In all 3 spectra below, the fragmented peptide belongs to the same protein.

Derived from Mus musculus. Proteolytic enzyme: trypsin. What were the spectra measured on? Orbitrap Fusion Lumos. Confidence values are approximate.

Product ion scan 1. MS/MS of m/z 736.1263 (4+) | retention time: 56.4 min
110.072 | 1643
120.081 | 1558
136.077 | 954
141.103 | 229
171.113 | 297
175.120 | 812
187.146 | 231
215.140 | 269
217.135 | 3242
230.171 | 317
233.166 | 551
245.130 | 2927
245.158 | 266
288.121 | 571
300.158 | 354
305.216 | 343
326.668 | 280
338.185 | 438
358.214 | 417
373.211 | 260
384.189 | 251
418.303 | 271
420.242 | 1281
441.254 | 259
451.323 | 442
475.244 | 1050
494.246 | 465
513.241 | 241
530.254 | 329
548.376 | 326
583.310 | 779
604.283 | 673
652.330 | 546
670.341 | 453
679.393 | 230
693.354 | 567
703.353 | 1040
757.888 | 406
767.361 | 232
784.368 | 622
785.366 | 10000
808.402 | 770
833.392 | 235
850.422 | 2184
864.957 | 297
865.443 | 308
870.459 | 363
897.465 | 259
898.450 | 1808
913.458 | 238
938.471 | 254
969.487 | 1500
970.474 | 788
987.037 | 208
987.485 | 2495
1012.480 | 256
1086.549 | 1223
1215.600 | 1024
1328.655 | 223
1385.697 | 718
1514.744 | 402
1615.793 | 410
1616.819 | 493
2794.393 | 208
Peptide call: [TMTpro]-DYSDLAPFITEGLEVHFVEHYR (99%)
Peak annotations:
b4 785.366
int PF-CO 217.135
int PF 245.130
y7 987.485
y6 850.422
b5 898.450
immonium H 110.072
immonium F 120.081
b6 969.487
b1 420.242
y8 1086.549
y3 475.244
y5 703.353
y9 1215.600
immonium Y 136.077
y1 175.120
b2 583.310
y13++ 808.402
y11 1385.697
y4 604.283
int TEG 288.121
y11++ 693.354
b3-H2O 652.330
y7++ 494.246
b3 670.341
y2 338.185
int PFI 358.214
y13 1615.793
y12++ 757.888
y12 1514.744
a5 870.459
int DLA 300.158
cleaved tag 305.216
int GL 171.113
int IT 215.140
y15++ 938.471
y6-NH3 833.392
b4-H2O 767.361
int IT-CO 187.146

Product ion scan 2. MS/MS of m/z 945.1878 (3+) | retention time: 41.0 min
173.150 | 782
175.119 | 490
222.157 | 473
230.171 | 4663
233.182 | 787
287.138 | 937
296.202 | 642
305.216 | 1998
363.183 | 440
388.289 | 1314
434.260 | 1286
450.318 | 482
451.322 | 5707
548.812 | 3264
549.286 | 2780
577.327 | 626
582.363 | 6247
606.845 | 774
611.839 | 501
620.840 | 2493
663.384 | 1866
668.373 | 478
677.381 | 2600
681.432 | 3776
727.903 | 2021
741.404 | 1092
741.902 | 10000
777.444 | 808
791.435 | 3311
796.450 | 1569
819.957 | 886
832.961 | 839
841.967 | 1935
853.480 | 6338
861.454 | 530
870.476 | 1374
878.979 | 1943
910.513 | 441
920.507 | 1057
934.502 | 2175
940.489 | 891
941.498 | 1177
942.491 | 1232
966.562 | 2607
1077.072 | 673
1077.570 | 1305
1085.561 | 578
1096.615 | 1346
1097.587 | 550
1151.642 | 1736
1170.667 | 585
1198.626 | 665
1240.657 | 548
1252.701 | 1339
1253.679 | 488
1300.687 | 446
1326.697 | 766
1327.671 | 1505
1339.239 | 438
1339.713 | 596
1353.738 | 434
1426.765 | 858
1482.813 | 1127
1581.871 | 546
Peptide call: [TMTpro]-EDK[TMTpro]DGSLEVTGQLGDVMK[TMTpro] (99%)
Peak annotations:
b8++ 741.902
y5 853.480
y2 582.363
y1 451.322
y3 681.432
b9++ 791.435
b4++ 548.812
b2 549.286
y6 966.562
b7++ 677.381
b6++ 620.840
b12++ 934.502
cleaved tag 305.216
b10++ 841.967
y8 1151.642
y4 796.450
b11++ 870.476
b4 1096.615
y9 1252.701
b15++ 13C 1077.570
b1 434.260
b8 1482.813
int TGQ 287.138
b10-H2O++ 832.961
b15++ 1077.072
b5++ 577.327
b6 1240.657
b9 1581.871
b11-H2O++ 861.454
b6-H2O++ 611.839
b7-H2O++ 668.373
b7 1353.738

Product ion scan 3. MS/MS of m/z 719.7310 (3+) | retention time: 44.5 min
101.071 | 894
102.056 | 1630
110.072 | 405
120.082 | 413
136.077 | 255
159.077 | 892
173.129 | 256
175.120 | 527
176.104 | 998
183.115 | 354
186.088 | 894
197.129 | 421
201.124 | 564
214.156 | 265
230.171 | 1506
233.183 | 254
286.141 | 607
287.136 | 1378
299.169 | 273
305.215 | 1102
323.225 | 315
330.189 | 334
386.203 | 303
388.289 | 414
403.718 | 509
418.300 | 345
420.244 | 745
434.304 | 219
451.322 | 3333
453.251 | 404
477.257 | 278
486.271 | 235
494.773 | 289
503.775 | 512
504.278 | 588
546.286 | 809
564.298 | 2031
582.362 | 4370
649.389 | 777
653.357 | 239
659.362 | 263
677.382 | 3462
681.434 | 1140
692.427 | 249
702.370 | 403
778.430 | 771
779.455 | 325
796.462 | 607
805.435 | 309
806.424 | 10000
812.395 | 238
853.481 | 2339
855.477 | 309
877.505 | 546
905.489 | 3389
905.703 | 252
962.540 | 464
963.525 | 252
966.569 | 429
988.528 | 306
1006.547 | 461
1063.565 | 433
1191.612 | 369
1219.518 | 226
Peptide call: [TMTpro]-DGSLEVTGQLGDVMK[TMTpro] (99%)
Peak annotations:
b5 806.424
y2 582.362
b4 677.382
b6 905.489
y1 451.322
y5 853.481
b3 564.298
immonium E 102.056
int TGQ 287.136
y3 681.434
cleaved tag 305.215
int GQ 186.088
immonium Q 101.071
int TG 159.077
b3-H2O 546.286
a4 649.389
a5 778.430
b1 420.244
int LGD 286.141
y4 796.462
int SL 201.124
a6 877.505
b7 1006.547
b8 1063.565
y6 966.569
b9 1191.612
int SL-H2O 183.115
b7-H2O 988.528
int VTGQ 386.203
int SL-CO 173.129

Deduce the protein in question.
Lon protease homolog, mitochondrial (Lonp1, Q8CGK3).

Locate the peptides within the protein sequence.
EDKDGSLEVTGQLGDVMK (783-800), DGSLEVTGQLGDVMK (786-800), DYSDLAPFITEGLEVHFVEHYR (908-929).

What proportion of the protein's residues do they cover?
Covered residues: 40/949 (4%).